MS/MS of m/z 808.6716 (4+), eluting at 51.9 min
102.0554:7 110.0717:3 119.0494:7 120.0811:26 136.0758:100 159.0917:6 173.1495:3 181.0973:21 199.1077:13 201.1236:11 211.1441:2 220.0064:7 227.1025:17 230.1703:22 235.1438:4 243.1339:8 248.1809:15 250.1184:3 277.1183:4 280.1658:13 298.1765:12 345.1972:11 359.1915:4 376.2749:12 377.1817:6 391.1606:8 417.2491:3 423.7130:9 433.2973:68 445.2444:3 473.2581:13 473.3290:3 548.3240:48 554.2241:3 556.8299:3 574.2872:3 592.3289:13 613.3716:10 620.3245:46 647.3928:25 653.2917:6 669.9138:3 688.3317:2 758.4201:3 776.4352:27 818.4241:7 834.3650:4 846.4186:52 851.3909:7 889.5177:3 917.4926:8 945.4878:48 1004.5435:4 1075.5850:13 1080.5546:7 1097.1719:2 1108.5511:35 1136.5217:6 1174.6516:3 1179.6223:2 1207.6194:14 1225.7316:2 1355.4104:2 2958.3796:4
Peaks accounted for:
mz,ion
376.2749,y1
433.2973,y2
548.3240,y3
647.3928,y4
776.4352,y5
889.5177,y6
1004.5435,y7
1075.5850,y8
1174.6516,y9
345.1972,b1
473.2581,b2
620.3245,b3
846.4186,b5
945.4878,b6
1108.5511,b7
1207.6194,b8
758.4201,y5-H2O
592.3289,a3
818.4241,a5
917.4926,a6
1080.5546,a7
1179.6223,a8
181.0973,PT-H2O internal
199.1077,PT internal
201.1236,TV internal
227.1025,PE internal
243.1339,IE internal
277.1183,FE internal
280.1658,VPT-H2O internal
298.1765,VPT internal
377.1817,NYV internal
391.1606,FEN internal
445.2444,PTVF internal
554.2241,FENY internal
574.2872,PTVFE internal
688.3317,PTVFEN internal
102.0554,E immonium
120.0811,F immonium
136.0758,Y immonium
230.1703,intact tag
Candidate sequences: {"(tmt)-DQFPEVYVPTVFENYVADIEVDGK(tmt)": "very strong"}
Modifications: a TMT 6/10/11-plex tag on the N-terminus and a TMT 6/10/11-plex tag on K24; Error: +4.4 ppm; From protein: Transforming protein RhoA (RHOA, P61586); Residues: 28-51; Observed mass: 3230.657 Da; Order not shown by the fragments: P4-E5, P9-Y15

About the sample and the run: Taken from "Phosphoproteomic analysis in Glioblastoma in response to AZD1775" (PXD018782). The sample comes from Homo sapiens. Protein cleavage by trypsin. Fragmentation | HCD.